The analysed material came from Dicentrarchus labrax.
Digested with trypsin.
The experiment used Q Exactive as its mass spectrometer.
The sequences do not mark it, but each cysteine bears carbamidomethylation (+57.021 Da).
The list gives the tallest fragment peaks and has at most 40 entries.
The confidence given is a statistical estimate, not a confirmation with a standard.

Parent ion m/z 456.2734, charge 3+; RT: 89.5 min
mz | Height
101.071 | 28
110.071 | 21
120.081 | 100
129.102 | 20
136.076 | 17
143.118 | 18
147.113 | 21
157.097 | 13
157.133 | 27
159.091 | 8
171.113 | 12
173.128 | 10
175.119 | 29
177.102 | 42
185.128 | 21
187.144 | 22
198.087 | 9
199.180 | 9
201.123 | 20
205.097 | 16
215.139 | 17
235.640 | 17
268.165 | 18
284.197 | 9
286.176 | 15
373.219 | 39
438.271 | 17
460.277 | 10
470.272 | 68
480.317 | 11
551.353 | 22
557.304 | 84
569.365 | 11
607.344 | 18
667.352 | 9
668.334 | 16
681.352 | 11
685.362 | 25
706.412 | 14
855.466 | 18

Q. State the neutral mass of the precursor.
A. By the relation M = (m/z − 1.00728) × 3, M is 1365.798 Da.

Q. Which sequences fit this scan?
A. LATLLGLQSPPTR - high

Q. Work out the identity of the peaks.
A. [(175.12, "y1+"), (373.22, "y3+"), (470.27, "y4+"), (235.64, "y4++"), (557.30, "y5+"), (685.36, "y6+"), (855.47, "y8+"), (185.13, "b2+"), (286.18, "b3+"), (569.37, "b6+"), (667.35, "y6-H2O+"), (668.33, "y6-NH3+"), (268.17, "b3-H2O+"), (551.35, "b6-H2O+"), (157.13, "a2+"), (143.12, "internal LG-CO"), (171.11, "internal LG"), (187.14, "internal TL-CO"), (215.14, "internal TL"), (284.20, "internal LLG"), (101.07, "imm. Q")]

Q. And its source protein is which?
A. Eukaryotic translation initiation factor 3 subunit A (EIF3A, A0A8C4EDK6), residues 355 to 367.

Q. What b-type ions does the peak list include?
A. b2, b3 and b6.

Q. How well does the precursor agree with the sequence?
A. Error in ppm: +0.3 (calculated m/z 456.2733).

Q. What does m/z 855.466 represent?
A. m/z 855.466 is identified as y8+, representing the last 8 residues (GLQSPPTR), charge 1+.